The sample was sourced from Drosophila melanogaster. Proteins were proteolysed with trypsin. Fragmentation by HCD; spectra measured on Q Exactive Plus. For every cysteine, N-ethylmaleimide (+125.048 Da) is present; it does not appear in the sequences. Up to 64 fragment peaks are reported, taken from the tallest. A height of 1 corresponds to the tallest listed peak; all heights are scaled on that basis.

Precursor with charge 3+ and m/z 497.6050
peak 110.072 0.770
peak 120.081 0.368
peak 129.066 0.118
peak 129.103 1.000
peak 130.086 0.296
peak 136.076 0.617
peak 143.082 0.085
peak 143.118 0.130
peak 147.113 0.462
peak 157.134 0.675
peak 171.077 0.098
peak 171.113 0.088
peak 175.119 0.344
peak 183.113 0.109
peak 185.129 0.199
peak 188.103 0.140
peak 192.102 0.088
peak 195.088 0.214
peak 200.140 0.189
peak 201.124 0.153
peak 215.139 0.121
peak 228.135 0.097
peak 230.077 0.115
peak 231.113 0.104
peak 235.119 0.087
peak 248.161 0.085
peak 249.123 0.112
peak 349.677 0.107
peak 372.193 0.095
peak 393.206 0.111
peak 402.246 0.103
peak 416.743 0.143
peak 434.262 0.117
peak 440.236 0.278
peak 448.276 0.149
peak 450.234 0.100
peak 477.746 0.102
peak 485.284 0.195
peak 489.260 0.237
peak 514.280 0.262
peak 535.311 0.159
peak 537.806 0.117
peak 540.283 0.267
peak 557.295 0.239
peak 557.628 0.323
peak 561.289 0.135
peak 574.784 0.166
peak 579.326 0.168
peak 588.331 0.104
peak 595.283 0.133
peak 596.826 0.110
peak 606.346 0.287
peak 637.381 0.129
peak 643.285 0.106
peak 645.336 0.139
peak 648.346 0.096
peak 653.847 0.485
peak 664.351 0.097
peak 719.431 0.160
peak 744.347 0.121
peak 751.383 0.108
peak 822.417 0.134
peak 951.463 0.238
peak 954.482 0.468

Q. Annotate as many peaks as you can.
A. y1+ = 147.113 | y2+ = 248.161 | y4+ = 448.276 | y6+ = 664.351 | y7+ = 751.383 | y8+ = 822.417 | y9+ = 951.463 | y10++ = 540.283 | y11++ = 596.826 | y12++ = 653.847 | b2+ = 185.129 | y1-H2O+ = 129.103 | y1-NH3+ = 130.086 | y12-NH3++ = 645.336 | a2+ = 157.134

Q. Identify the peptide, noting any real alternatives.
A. ALNLKEASSELSTK
Confidence: 99%

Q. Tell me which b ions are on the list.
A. b2.